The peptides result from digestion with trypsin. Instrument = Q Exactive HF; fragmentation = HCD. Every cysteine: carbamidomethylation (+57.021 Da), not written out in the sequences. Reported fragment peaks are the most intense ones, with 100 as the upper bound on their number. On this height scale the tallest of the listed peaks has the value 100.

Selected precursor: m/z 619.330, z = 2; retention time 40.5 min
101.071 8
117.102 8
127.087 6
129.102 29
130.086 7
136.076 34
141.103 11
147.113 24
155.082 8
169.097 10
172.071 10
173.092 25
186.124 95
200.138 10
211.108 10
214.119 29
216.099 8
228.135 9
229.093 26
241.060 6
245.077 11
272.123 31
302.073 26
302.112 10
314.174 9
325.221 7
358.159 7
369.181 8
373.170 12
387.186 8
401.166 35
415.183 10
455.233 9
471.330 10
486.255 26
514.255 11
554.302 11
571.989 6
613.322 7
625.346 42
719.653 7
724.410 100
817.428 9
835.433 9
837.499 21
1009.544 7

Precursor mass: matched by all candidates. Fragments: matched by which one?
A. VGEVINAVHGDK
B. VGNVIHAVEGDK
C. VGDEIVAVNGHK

VGDEIVAVNGHK (C). The counts of b and y ions that match are 1 for A, 1 for B and 10 for C.

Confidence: 0.99
Assigned peaks: 724.410 y7 | 625.346 y6 | 401.166 b4 | 272.123 b3 | 129.102 a2 | 486.255 a5 | 147.113 y1 | 837.499 y8 | 373.170 a4 | 554.302 y5 | 514.255 b5 | 415.183 int. GDEI | 455.233 y4 | 358.159 int. DEI | 130.086 y1-NH3 | 613.322 b6